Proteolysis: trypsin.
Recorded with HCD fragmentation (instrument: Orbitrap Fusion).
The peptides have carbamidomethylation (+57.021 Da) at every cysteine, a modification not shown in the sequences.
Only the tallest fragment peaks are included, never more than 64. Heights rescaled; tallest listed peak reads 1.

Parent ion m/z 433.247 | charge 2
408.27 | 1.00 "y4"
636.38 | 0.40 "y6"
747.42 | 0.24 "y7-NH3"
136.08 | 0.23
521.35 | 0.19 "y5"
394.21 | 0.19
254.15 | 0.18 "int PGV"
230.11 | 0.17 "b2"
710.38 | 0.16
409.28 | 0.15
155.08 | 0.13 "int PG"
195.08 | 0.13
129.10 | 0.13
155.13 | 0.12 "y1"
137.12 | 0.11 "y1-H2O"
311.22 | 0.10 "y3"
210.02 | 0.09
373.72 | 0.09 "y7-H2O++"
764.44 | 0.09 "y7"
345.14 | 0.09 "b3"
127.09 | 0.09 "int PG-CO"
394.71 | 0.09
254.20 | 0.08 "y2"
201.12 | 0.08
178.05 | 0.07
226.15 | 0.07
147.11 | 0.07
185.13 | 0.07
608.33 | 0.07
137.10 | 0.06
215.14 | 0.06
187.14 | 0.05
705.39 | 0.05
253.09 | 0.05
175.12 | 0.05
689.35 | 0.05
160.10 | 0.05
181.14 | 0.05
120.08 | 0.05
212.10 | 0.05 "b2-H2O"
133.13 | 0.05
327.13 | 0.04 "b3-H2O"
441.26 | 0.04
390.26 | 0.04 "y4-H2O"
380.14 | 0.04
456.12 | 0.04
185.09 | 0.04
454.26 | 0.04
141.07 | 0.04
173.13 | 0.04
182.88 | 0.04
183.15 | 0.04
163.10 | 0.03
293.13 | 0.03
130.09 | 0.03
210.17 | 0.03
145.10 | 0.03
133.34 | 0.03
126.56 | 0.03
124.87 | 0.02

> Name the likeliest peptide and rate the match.
TQDLPGVK(+8) (prob. 0.99)

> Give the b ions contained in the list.
b2 and b3.

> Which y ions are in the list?
y1, y2, y3, y4, y5, y6 and y7.